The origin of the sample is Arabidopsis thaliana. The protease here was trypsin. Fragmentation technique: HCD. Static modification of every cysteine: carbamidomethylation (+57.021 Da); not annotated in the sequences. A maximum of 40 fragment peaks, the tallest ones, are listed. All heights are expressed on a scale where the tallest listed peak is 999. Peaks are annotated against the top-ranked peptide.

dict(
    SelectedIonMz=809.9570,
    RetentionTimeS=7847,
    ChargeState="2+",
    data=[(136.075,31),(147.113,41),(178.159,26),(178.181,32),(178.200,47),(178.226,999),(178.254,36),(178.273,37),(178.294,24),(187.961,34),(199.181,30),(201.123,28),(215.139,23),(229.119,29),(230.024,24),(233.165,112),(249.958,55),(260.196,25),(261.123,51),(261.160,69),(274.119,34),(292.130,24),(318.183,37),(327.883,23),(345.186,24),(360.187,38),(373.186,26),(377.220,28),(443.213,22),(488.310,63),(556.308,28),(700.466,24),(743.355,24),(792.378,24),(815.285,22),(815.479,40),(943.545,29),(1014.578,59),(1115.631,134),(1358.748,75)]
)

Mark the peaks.
147.11 y1 +K
260.20 y2 +I
488.31 y4 +DI
700.47 y6 +LV
815.48 y7 +D
943.55 y8 +Q
1014.58 y9 +A
1115.63 y10 +T
1358.75 y13 +GSV
261.16 b2 +IF
318.18 b3 +G
233.17 a2
274.12 internal-FGS-H2O
292.13 internal-FGS
443.21 internal-DLVD

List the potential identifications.
#1 IFGSVTAQDLVDIIK: 99%

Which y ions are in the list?
y1, y2, y4, y6, y7, y8, y9, y10 and y13.

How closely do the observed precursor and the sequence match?
The m/z calculates to 809.9562, so the error is +1.0 ppm.

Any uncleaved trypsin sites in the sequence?
None were missed.

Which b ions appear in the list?
b2 and b3.